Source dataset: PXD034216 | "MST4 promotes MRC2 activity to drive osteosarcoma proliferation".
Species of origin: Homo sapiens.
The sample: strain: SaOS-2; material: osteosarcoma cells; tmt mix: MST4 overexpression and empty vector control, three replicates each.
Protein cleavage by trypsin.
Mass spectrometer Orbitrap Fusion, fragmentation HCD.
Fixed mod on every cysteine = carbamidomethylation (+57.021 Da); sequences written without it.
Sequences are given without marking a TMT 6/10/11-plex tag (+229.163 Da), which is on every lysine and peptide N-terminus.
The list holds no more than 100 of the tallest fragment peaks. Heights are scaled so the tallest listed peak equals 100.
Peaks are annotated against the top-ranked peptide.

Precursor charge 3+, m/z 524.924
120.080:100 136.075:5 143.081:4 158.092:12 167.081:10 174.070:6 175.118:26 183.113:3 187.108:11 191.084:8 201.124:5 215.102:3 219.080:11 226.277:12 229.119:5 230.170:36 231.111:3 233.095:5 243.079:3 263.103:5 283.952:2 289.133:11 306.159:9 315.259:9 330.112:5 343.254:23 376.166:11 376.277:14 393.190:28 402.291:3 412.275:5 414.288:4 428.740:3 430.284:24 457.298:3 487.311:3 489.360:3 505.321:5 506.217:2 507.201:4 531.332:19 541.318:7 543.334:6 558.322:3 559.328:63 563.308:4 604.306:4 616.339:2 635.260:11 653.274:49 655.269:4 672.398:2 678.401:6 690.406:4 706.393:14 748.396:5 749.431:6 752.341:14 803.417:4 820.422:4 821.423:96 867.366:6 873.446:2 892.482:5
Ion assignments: 175.118 is y1+; 306.159 is y2+; 393.190 is y3+; 653.274 is y5+; 752.341 is y6+; 867.366 is y7+; 343.254 is b1+; 430.284 is b2+; 559.328 is b3+; 706.393 is b4+; 821.423 is b5+; 158.092 is y1-NH3+; 289.133 is y2-NH3+; 376.166 is y3-NH3+; 506.217 is y4-H2O+; 507.201 is y4-NH3+; 635.260 is y5-H2O+; 412.275 is b2-H2O+; 541.318 is b3-H2O+; 803.417 is b5-H2O+; 315.259 is a1+; 402.291 is a2+; 531.332 is a3+; 678.401 is a4+; 187.108 is internal DV-CO; 191.084 is internal MS-CO; 201.124 is internal VE-CO; 215.102 is internal DV; 219.080 is internal MS; 229.119 is internal VE; 263.103 is internal FD; 120.080 is immonium F; 230.170 is intact tag
Match: LSEFDVEMSMR (0.99)
Monoisotopic mass: 1571.7527 Da
Intensity explained: 82%
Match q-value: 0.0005
Source protein: Thimet oligopeptidase (THOP1, P52888)
Location: 105-115